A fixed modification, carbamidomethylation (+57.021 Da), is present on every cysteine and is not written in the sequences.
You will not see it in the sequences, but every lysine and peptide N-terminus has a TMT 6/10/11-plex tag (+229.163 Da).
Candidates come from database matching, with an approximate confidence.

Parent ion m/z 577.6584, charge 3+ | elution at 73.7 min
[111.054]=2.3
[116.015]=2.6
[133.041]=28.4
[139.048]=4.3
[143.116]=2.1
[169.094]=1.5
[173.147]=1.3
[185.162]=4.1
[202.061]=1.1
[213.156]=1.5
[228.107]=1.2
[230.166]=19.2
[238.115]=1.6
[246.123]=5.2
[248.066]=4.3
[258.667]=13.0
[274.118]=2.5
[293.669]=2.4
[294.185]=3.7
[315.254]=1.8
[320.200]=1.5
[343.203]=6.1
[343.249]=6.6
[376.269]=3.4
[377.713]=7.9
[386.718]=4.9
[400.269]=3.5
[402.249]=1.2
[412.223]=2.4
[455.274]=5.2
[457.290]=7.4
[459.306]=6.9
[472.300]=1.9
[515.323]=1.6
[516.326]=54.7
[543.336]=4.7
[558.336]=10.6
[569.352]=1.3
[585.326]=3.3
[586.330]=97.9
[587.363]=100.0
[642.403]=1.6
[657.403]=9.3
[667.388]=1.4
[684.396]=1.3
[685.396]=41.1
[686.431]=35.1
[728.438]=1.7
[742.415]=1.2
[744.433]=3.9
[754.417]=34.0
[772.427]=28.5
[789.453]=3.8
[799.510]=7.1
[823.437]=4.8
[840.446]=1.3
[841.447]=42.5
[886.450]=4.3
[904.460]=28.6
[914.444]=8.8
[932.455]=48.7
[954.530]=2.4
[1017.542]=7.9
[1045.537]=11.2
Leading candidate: LGGEVSCLVAGT(-18.01)K 0.90
Modifications: dehydration on T12
Elemental formula: C70[13C]8H133N17[15N]2O22S
Monoisotopic mass: 1729.9802 Da
Precursor mass error: -15.5 ppm
Intensity explained: 84%
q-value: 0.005
Protein match: Electron transfer flavoprotein subunit alpha, mitochondrial (Etfa, Q99LC5)
Residues: 47-59
Protein's organism: Mus musculus
Observed mass: 1729.953 Da
Assignments:
133.041	immonium C(cam)
185.162	internal LV-CO
213.156	internal LV
230.166	cleaved tag
246.123	internal CL-CO
248.066	internal SC
258.667	y3++
274.118	internal CL
294.185	y4++
315.254	a1
343.249	b1
376.269	y1
400.269	b2
457.290	b3
459.306	y2
516.326	y3
558.336	a4
569.352	y4-H2O
586.330	b4
587.363	y4
657.403	a5
667.388	b5-H2O
685.396	b5
686.431	y5
744.433	a6
754.417	b6-H2O
772.427	b6
799.510	y6
904.460	a7
914.444	b7-H2O
932.455	b7
1017.542	a8
1045.537	b8

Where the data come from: The sample analysed here came from Mus musculus. Sample details: run type: fraction series; material: striatum; mixed conditions: vehicle + L-dopa and sitagliptin + L-dopa; fraction: fraction 11. Protein cleavage by trypsin. MS instrument: Orbitrap Exploris 240 | fragmentation: HCD.